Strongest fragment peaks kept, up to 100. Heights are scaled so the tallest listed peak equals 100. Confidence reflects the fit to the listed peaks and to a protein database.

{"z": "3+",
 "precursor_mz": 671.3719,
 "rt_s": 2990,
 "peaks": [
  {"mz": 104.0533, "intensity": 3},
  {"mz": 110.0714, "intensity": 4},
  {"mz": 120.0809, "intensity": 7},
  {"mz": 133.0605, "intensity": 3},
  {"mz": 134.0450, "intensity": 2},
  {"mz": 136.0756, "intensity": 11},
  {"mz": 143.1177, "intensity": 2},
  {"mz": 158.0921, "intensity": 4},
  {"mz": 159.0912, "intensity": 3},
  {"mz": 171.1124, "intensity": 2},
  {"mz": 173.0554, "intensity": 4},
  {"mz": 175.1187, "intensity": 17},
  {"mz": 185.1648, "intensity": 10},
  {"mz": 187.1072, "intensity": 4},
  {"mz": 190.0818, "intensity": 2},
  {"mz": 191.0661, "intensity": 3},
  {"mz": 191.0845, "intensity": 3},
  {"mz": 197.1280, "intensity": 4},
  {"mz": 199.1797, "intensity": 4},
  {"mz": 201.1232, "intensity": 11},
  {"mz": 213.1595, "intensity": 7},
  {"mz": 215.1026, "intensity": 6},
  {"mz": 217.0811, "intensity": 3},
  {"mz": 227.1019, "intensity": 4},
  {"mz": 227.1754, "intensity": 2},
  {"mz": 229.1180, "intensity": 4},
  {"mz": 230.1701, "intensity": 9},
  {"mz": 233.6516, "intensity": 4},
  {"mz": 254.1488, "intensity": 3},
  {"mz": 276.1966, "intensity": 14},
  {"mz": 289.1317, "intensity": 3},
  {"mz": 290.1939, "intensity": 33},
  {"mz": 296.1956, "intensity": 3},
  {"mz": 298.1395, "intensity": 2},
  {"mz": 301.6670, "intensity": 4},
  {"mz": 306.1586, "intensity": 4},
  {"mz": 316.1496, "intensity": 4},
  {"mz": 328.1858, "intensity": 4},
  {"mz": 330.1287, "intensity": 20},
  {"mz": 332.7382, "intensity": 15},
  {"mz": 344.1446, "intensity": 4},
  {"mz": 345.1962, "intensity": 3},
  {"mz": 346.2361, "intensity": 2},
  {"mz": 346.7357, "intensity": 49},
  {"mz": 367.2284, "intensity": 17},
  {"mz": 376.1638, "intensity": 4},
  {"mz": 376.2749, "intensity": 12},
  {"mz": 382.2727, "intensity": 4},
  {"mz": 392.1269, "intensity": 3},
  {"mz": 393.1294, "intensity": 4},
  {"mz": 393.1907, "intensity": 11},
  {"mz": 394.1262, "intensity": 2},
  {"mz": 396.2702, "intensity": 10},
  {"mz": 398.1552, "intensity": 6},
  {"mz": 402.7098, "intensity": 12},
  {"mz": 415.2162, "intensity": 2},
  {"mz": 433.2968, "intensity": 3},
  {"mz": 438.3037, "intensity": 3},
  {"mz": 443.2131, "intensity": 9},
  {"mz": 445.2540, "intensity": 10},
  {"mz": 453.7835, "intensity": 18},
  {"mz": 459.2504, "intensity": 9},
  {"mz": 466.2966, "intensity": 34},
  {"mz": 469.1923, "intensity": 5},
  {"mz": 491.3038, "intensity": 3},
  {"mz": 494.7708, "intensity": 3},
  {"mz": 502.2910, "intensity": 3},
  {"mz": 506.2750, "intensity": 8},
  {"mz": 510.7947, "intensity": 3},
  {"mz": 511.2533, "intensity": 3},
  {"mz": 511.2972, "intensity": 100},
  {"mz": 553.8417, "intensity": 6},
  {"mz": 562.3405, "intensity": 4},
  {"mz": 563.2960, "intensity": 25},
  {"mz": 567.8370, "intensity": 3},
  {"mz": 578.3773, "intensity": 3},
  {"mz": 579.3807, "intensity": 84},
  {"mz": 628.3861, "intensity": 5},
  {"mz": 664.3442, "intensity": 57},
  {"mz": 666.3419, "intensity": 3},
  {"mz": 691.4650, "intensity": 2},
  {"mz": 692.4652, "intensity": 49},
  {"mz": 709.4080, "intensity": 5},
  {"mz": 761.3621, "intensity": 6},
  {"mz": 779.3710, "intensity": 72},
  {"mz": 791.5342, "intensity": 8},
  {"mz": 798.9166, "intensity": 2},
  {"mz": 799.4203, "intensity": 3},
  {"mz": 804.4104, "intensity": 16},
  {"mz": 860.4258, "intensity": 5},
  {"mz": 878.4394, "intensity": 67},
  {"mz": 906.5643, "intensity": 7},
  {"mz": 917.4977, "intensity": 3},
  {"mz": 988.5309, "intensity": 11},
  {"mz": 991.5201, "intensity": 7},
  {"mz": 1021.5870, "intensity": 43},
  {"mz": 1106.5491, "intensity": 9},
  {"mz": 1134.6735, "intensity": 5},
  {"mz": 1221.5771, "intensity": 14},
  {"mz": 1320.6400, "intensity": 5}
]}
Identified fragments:
* 175.1187 = y1 +R
* 306.1586 = y2 +M
* 393.1907 = y3 +S
* 506.2750 = y4 +L
* 563.2960 = y5 +G
* 664.3442 = y6 +T
* 779.3710 = y7 +D
* 878.4394 = y8 +V
* 991.5201 = y9 +I
* 1106.5491 = y10 +D
* 1221.5771 = y11 +D
* 1320.6400 = y12 +V
* 367.2284 = b1 +(tmt)-H
* 466.2966 = b2 +V
* 233.6516 = b2(2+)
* 579.3807 = b3 +L
* 290.1939 = b3(2+)
* 692.4652 = b4 +I
* 346.7357 = b4(2+)
* 791.5342 = b5 +V
* 396.2702 = b5(2+)
* 906.5643 = b6 +D
* 453.7835 = b6(2+)
* 1021.5870 = b7 +D
* 511.2972 = b7(2+)
* 1134.6735 = b8 +I
* 567.8370 = b8(2+)
* 158.0921 = y1-17
* 289.1317 = y2-17
* 376.1638 = y3-17
* 761.3621 = y7-18
* 860.4258 = y8-18
* 502.2910 = b7-18(2+)
* 438.3037 = a2
* 143.1177 = int(GL-28)
* 171.1124 = int(GL)
* 185.1648 = int(VL-28)
* 187.1072 = int(VD-28)
* 199.1797 = int(LI-28)
* 201.1232 = int(LS)
* 213.1595 = int(VL)
* 215.1026 = int(VD)
* 217.0811 = int(DT)
* 227.1754 = int(LI)
* 229.1180 = int(DI)
* 298.1395 = int(VDT-18)
* 316.1496 = int(VDT)
* 328.1858 = int(IVD)
* 330.1287 = int(VDD)
* 344.1446 = int(DDI)
* 443.2131 = int(IVDD)
* 104.0533 = immonium M
* 110.0714 = immonium H
* 230.1701 = intact tag
Shortlist: {"(tmt)-HVLIVDDIVDTGLSMR": "99%"}
Molecular formula: C85[13C]4H151N22[15N]O27S; Calculated monoisotopic mass: 2011.0975 Da; Precursor mass error: -1.8 ppm; Backbone bonds with an ion: 15 of 15; Protein's organism: Oceanidesulfovibrio marinus; Precursor neutral mass: 2011.094 Da; Residues the ladder does not order: none

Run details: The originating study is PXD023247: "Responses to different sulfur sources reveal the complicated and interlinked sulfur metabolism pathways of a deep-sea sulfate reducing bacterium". Sampled organism(s): Oceanidesulfovibrio marinus. The digesting enzyme was trypsin. Data were collected with HCD fragmentation on Q Exactive Plus.